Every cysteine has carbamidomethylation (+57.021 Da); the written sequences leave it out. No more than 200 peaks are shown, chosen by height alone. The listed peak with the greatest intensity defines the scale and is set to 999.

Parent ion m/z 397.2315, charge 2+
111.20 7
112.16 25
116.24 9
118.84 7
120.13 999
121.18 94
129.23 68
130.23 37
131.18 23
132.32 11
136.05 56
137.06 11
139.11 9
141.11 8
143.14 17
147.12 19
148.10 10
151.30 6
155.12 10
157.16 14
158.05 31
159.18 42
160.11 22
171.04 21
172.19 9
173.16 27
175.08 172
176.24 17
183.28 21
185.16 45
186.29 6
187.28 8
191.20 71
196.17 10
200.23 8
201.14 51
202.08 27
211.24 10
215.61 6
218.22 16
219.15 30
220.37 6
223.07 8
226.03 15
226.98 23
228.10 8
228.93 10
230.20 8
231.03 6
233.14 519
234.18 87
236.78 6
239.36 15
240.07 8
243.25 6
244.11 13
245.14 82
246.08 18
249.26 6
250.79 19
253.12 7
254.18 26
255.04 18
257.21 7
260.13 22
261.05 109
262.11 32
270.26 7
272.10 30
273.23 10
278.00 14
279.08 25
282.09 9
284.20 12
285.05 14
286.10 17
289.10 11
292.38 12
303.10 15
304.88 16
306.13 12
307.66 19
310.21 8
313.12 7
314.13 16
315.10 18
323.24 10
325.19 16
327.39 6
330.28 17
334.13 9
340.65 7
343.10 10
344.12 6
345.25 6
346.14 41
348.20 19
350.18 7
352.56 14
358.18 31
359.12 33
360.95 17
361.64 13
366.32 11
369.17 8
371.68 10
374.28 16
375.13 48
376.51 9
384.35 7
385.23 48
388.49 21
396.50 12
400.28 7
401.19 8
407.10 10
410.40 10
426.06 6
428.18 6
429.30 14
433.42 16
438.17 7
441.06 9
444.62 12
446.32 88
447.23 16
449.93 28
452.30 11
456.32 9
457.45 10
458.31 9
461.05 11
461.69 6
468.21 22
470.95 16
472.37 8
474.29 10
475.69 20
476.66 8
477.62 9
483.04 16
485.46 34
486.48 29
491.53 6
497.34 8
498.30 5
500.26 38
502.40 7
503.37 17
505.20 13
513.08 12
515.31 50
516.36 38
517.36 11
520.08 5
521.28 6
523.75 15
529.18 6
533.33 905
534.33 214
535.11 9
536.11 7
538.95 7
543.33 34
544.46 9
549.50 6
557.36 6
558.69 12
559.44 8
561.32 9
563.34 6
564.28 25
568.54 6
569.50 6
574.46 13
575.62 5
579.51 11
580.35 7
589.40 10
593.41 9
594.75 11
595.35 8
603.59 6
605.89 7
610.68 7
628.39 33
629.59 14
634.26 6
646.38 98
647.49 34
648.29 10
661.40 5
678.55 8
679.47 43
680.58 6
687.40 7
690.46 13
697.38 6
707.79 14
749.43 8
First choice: FLSALSR
Reliability: 0.99
Modifications: none
Formula: C36H60N10O10
Explained intensity: 38%
Backbone bonds with an ion: 5 of 6
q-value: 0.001
Neutral mass: 792.448 Da
Stretches of unproven order: L5-S6
Annotation: 533.33 (y(5)), 233.14 (a(2)), 534.33 (y(5)+i), 175.08 (y(1)), 261.05 (b(2)), 646.38 (y(6)), 446.32 (y(4)), 245.14 (y(2)-NH3), 375.13 (y(3)), 647.49 (y(6)+i), 628.39 (y(6)-H2O), 158.05 (y(1)-NH3), 358.18 (y(3)-NH3), 447.23 (y(4)+i), 629.59 (y(6)-H2O+i)

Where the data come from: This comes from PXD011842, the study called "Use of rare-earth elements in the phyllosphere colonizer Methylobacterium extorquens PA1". Sample: Methylorubrum extorquens PA1. Experimental condition: strain: PA1; material: bacterial cells. The protein sample was treated with trypsin for digestion. Fragmentation by HCD; spectra measured on Orbitrap Fusion. Fragment masses are of low resolution, good to about 0.5 m/z.